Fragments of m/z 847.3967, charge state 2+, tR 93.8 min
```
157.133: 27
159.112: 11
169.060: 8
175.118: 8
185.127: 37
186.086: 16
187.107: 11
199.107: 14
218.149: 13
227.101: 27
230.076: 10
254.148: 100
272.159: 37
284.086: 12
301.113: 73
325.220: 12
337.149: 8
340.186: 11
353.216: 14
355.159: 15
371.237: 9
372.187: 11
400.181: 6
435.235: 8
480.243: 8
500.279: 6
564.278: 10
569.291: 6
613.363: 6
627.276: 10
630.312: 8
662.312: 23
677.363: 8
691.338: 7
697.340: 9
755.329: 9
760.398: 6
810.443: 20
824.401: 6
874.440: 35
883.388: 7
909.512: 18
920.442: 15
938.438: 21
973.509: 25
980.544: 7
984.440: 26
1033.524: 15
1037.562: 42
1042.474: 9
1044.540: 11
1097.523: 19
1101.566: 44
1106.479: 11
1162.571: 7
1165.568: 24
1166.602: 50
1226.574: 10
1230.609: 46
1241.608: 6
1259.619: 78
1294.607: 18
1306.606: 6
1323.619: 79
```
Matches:
1. ANDVEGAVNM[Oxidation]LELM[Oxidation]R | confident, 99%
Mods: oxidation on M10 and oxidation on M14; Theoretical neutral mass: 1692.7811 Da; Explained intensity: 34%; Bonds covered: 10 of 14; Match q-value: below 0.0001; Neutral mass: 1692.779 Da; Order taken from the database: A1-N2, G6-V8, L13-M14
Fragment ions: 169.060 b(2)-NH3; 175.118 y(1); 186.086 b(2); 284.086 b(3)-NH3; 301.113 b(3); 371.237 y(3)-CH4SO; 372.187 a(4); 400.181 b(4); 435.235 y(3); 500.279 y(4)-CH4SO; 564.278 y(4); 613.363 y(5)-CH4SO; 677.363 y(5); 697.340 y(12)(2+); 760.398 y(6)-CH4SO; 824.401 y(6); 874.440 y(7)-CH4SO; 938.438 y(7); 973.509 y(8)-CH4SO; 1044.540 y(9)-CH4SO; 1101.566 y(10)-CH4SO; 1165.568 y(10); 1230.609 y(11)-CH4SO; 1294.607 y(11)

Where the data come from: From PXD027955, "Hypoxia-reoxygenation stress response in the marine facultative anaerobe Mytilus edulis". Sample organism: Mytilus edulis. Digested with trypsin. Mass spectrometer used: Q Exactive.